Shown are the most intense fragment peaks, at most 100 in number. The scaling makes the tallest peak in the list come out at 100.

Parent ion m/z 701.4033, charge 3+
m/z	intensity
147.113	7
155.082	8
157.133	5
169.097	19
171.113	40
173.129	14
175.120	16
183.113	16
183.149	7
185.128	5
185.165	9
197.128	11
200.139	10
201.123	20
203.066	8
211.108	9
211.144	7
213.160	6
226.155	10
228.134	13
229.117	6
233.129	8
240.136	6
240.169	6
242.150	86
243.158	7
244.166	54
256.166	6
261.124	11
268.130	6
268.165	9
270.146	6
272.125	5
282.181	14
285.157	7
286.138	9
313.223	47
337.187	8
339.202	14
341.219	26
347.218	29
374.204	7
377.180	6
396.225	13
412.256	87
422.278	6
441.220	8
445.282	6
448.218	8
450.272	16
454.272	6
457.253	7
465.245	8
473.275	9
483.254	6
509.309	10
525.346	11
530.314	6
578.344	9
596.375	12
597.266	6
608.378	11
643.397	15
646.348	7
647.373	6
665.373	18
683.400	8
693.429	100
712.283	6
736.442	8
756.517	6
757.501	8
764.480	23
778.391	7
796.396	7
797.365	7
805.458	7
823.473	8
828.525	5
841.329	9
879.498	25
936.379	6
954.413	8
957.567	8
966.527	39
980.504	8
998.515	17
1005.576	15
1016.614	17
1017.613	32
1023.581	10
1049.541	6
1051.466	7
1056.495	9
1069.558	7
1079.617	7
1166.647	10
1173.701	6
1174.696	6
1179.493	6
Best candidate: IGAVPGIGASLSLSDAPALPAPK [99%]
Modified residues: none | Formula: C95H160N24O29 | Theoretical neutral mass: 2101.1783 Da | Precursor mass error: +4.6 ppm | Share of listed intensity explained: 63% | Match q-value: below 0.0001 | From protein: FHA domain-containing protein (FRAAL6296, Q0RCA8)
Fragment assignments:
- 147.113: y1
- 155.082: int. PG
- 157.133: int. AL-CO
- 169.097: int. AP
- 171.113: b2
- 173.129: int. SL-CO
- 183.113: int. SL-H2O
- 183.149: int. LP-CO
- 185.128: int. AL
- 197.128: int. VP
- 201.123: int. SL
- 203.066: int. SD
- 211.144: int. LP
- 226.155: y2-H2O
- 228.134: int. GAV
- 240.136: int. APA
- 242.150: b3
- 244.166: y2
- 268.165: int. AVP
- 282.181: int. PAL
- 313.223: a4
- 341.219: b4
- 347.218: y7++
- 396.225: int. PGIGA
- 412.256: y4
- 450.272: int. PALPA
- 483.254: int. PGIGAS
- 525.346: y5
- 596.375: y6
- 608.378: b7
- 693.429: y7
- 736.442: b9
- 764.480: y8
- 805.458: b10-H2O
- 823.473: b10
- 879.498: y9
- 966.527: y10
- 1005.576: b12-H2O
- 1023.581: b12
- 1079.617: y11
- 1166.647: y12

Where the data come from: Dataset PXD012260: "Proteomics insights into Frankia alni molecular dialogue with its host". Sampled organism(s): Frankia alni ACN14a. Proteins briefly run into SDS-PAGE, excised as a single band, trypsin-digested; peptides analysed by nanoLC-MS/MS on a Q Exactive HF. Sample details: strain: ACN14a. Enzyme: trypsin.